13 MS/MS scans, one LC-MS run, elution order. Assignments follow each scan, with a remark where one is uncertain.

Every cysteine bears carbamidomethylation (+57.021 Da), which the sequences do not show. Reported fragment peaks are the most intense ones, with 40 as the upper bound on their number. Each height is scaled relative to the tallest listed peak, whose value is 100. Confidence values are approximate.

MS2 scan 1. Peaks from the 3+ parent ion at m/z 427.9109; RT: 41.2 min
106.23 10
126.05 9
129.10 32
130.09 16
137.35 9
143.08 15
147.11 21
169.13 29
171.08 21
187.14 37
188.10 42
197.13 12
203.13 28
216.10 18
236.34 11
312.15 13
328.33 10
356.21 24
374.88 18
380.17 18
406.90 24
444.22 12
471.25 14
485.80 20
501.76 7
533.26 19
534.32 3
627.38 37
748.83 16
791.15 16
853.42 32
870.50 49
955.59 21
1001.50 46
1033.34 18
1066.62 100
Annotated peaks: y1 +K (147.11) | y7 (627.38) | y9 +DK (870.50) | y11 +PV (1066.62) | y11^3 (356.21) | b2 +NT (216.10) | y1-18 (129.10) | y1-17 (130.09) | a2 (188.10) | internal PVD (312.15)
Potential peptides: {"NTPVDKGGIGPVK": "90%"}
Calculated mass: 1280.7089 Da
Precursor error: +1.6 ppm

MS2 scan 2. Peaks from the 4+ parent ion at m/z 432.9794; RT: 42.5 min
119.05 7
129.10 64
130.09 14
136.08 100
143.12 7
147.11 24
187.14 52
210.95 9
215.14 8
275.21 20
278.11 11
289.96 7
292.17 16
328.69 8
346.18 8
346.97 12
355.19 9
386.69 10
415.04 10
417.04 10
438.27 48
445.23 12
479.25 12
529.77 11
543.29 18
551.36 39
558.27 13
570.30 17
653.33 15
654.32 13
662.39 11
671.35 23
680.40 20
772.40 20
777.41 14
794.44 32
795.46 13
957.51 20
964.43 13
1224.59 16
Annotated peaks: y1 +K (147.11) | y2 +K (275.21) | y3 +Y (438.27) | y4 +I (551.36) | y5 +E (680.40) | y6 +N (794.44) | y7 +Y (957.51) | y7^2 (479.25) | y8^2 +T (529.77) | y13^3 (543.29) | b2 +TL (215.14) | b6 (671.35) | b7 +T (772.40) | y1-18 (129.10) | y1-17 (130.09) | y5-18 (662.39) | y6-17 (777.41) | b6-18 (653.33) | b6-17 (654.32) | a2 (187.14) | internal YN (278.11) | internal YK (292.17) | Y immonium (136.08)
Potential peptides: {"TLRENGTYNEIYKK": "99%"}
Calculated mass: 1727.8842 Da
Precursor error: +2.5 ppm

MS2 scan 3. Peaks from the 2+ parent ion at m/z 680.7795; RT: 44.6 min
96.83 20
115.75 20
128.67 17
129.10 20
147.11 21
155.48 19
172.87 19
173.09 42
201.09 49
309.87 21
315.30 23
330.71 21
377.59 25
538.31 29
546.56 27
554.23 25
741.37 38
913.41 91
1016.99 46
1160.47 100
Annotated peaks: y1 +K (147.11) | y6 (741.37) | y8 +GD (913.41) | y10 +SC (1160.47) | b2 +AE (201.09) | y1-18 (129.10) | a2 (173.09)
Potential peptides: {"AESCGDCGTYLK": "90%"}
Calculated mass: 1359.5435 Da
Precursor error: +0.7 ppm

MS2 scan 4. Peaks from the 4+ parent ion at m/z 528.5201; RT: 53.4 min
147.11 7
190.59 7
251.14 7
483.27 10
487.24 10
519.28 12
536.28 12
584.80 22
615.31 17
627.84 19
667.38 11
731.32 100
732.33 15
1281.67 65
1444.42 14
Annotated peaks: y1 +K (147.11) | y6 (731.32) | b4 (487.24) | b5 +Q (615.31) | b10^2 (536.28) | b11^2 +P (584.80) | b12 +L (1281.67)
Potential peptides: {"ARQMQVGGKDPLVPEENDK": "90%"}
Calculated mass: 2110.0477 Da
Precursor error: +1.7 ppm

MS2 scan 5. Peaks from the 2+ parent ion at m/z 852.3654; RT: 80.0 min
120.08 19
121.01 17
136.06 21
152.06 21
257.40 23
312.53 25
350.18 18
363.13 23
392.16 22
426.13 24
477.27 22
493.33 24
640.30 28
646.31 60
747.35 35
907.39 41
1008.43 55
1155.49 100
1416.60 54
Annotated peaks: y6 (646.31) | y7 +T (747.35) | y8 +C (907.39) | y9 +T (1008.43) | y13 (1416.60) | b11 (1155.49) | internal TCT (363.13) | F immonium (120.08)
Potential peptides: {"SAEGGFFTCTPEEGSK": "90%"}
Calculated mass: 1702.7145 Da
Precursor error: +1.0 ppm

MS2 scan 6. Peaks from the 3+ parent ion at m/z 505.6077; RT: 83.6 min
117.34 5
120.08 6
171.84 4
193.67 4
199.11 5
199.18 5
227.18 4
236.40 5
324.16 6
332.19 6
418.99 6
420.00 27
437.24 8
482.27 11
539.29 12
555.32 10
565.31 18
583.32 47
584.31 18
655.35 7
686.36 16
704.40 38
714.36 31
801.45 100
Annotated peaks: y6 (704.40) | y7 +P (801.45) | b4 (482.27) | b5 +T (583.32) | b6 +M (714.36) | b2-17^2 (120.08) | b5-18 (565.31) | a5 (555.32) | a6 (686.36) | internal PPE (324.16) | internal PPEI (437.24)
Potential peptides: {"RVPETMPPEIFAK": "90%"}
Calculated mass: 1513.7963 Da
Precursor error: +3.3 ppm

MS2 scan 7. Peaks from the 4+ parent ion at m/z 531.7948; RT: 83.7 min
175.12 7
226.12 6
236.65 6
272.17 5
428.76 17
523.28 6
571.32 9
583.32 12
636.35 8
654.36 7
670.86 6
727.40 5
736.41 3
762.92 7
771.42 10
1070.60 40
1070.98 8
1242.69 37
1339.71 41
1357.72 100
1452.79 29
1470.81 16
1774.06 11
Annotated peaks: y1 +R (175.12) | y7^2 (428.76) | y9 +VD (1070.60) | y10^2 +A (571.32) | y11 +T (1242.69) | y12 +D (1357.72) | y13 +L (1470.81) | y14^2 +A (771.42) | b5 (583.32) | b6 +A (654.36) | y12-18 (1339.71) | y12-17^2 (670.86) | y13-18 (1452.79) | y13-17^2 (727.40) | y14-17^2 (762.92) | b6-18 (636.35) | internal PQ (226.12)
Potential peptides: {"KTPQQALDTAVDRGNQLLR": "90%"}
Calculated mass: 2123.1447 Da
Precursor error: +2.5 ppm

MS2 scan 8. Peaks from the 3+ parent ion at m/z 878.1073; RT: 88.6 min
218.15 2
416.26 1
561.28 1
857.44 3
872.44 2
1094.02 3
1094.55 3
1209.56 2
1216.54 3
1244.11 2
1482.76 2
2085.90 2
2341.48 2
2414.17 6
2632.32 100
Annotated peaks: y2 +AK (218.15) | y5 +DVE (561.28) | b11 (1216.54) | b16^2 (857.44) | b21^2 (1094.02) | prec-17^3 (872.44)
Potential peptides: {"ASEASRDRVEDATLVLSVGDDVEAK": "60%", "none of these": "40%"}

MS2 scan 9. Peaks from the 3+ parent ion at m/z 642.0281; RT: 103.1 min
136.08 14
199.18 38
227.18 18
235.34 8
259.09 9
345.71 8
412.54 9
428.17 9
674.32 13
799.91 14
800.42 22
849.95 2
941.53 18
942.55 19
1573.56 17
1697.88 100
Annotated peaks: y8 (941.53) | y14^2 (799.91) | y15 +V (1697.88) | b2 +LL (227.18) | a2 (199.18) | internal EE (259.09)
Potential peptides: {"LLVEEEAAKLVNPEELK": "60%", "none of these": "40%"}

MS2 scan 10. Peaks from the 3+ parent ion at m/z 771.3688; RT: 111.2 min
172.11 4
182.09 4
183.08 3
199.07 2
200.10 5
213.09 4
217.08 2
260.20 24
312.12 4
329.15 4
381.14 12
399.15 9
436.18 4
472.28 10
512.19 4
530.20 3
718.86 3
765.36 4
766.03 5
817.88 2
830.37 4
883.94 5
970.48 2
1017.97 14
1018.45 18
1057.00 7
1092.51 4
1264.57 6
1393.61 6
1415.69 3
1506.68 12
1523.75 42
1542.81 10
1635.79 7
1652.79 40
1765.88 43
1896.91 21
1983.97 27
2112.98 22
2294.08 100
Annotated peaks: y2 +IK (260.20) | y4 +PD (472.28) | y12^2 (718.86) | y13 +S (1523.75) | y14 +E (1652.79) | y15 +L (1765.88) | y16 +M (1896.91) | y17 +S (1983.97) | y18 +E (2112.98) | y18^2 (1057.00) | y19^2 +A (1092.51) | b2 +QA (200.10) | b3 +E (329.15) | y14-17 (1635.79) | y14-18^2 (817.88) | b2-18 (182.09) | b2-17 (183.08) | b3-17 (312.12) | b4-17 (399.15) | b5-17 (530.20) | b15-18^2 (830.37) | b18-18^2 (1017.97) | b18-17^2 (1018.45) | a2 (172.11) | prec-18^3 (765.36) | internal ES-18 (199.07) | internal PD (213.09) | internal ES (217.08)
Potential peptides: {"QAESMLESMASRIENYPDIK": "99%"}
Calculated mass: 2311.0824 Da
Precursor error: +0.9 ppm

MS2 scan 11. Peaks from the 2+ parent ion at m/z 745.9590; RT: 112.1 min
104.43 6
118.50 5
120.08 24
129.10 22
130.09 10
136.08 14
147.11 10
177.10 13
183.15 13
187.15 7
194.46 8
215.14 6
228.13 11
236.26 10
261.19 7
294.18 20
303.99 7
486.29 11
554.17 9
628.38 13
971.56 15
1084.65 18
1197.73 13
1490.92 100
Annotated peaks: y1 +K (147.11) | y2 +F (294.18) | b9 (971.56) | b9^2 (486.29) | b10 +L (1084.65) | b11 +L (1197.73) | y1-18 (129.10) | y1-17 (130.09) | F immonium (120.08) | Y immonium (136.08)
Potential peptides: {"YGIRGIPTLLLFK": "90%"}
Calculated mass: 1489.9021 Da
Precursor error: +0.9 ppm

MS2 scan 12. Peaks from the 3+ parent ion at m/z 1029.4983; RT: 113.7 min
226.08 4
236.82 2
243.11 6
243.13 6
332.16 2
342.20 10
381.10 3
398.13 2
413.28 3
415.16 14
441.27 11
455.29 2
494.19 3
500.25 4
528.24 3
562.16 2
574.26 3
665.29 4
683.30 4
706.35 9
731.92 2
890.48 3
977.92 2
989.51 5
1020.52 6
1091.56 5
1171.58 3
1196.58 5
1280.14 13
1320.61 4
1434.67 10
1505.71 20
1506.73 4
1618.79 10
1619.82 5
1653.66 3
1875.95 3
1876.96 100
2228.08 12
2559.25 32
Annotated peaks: y5 (706.35) | y16 (1876.96) | y17^2 +T (989.51) | y19 +SY (2228.08) | y22 +PAY (2559.25) | y22^2 (1280.14) | b2 +NQ (243.11) | b4 +GD (415.16) | b5 +L (528.24) | b2-17 (226.08) | b4-17 (398.13) | a5 (500.25) | internal PAY (332.16)
Potential peptides: {"NQGDLPAYSYTPPYTDGAKLVEPEWFK": "90%"}
Calculated mass: 3085.4709 Da
Precursor error: +0.7 ppm
Likely interfering peptide: IEVVIANNDAMAMGAVEALK, 2+, precursor 1030.03. Ions: b2 (243.13) | b3 (342.20) | b4 (441.27) | y10 (1020.52) | y11 (1091.56) | y14 (1434.67) | y15 (1505.71) | y16 (1618.79)

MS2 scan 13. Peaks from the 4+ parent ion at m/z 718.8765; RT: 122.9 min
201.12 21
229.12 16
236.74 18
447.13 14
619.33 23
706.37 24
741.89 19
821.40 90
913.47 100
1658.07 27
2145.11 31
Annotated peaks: y6 (619.33) | y7 +S (706.37) | y8 +D (821.40) | b2 +DL (229.12) | b13^2 (741.89) | b16^2 +VED (913.47) | a2 (201.12)
Potential peptides: {"DLDEDIRGKDVLIVEDIIDSGNTLSK": "60%", "none of these": "40%"}

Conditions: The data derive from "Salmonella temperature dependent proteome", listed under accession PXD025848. Organism: Salmonella enterica subsp. enterica serovar Typhimurium str. 14028S. The study examines how Salmonella Typhimurium adapts its proteome to growth outside the host, combining nutrient-rich (LB) or minimal (PCN) medium with growth temperatures from 8 °C to 37 °C. Whole-cell lysates of wild-type cultures at late-log phase were analysed by label-free quantification, with three biological replicates per condition. Each lower temperature was compared with 37 °C in the same medium. Recorded for this sample: strain: 14028s (NCTC 12023); genotype: wild type; material: whole cell lysate; treatment: growth temperature 20 °C; medium: LB medium. The digestion used trypsin. Data were collected on Q Exactive.